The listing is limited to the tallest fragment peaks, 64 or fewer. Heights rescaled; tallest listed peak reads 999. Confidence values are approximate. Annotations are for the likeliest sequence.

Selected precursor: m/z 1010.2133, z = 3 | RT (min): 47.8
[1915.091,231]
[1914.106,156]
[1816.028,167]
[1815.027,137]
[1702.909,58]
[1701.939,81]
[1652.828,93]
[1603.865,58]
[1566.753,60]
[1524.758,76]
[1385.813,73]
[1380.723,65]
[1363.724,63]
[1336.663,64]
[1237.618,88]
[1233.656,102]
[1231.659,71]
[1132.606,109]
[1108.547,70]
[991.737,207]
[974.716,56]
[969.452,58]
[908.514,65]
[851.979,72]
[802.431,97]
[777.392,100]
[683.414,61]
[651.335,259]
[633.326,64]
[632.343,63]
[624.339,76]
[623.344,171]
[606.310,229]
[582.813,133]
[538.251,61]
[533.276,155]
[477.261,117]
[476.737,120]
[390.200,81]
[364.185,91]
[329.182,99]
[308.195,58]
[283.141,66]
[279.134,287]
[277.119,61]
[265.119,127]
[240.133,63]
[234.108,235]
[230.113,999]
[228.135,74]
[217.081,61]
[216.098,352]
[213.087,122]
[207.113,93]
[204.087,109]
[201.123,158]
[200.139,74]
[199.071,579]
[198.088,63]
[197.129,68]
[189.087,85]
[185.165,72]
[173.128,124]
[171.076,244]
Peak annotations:
- b8^2, 476.737
- b9^2, 533.276
- b10^2, 582.813
- b11-H2O^2, 623.344
- b11^2, 632.343
- y10, 1132.606
- y11, 1233.656
- y12, 1380.723
- y16, 1652.828
Assignment: (ac)-ATEARPFHLVVLGASGFTGQFVVQEVAR
Confidence: 90%
PTMs: acetylation on the N-terminus
Calculated mass: 3027.5930 Da
Backbone bonds with an ion: 8 of 27
Source protein: Saccharopine dehydrogenase-like oxidoreductase (SCCPDH, M3YWJ7)
Observed mass: 3027.618 Da
Order not shown by the fragments: A1-H8, G13-G16, G19-R28

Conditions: Taxonomy: Mustela nigripes. Digestion of the proteins employed trypsin.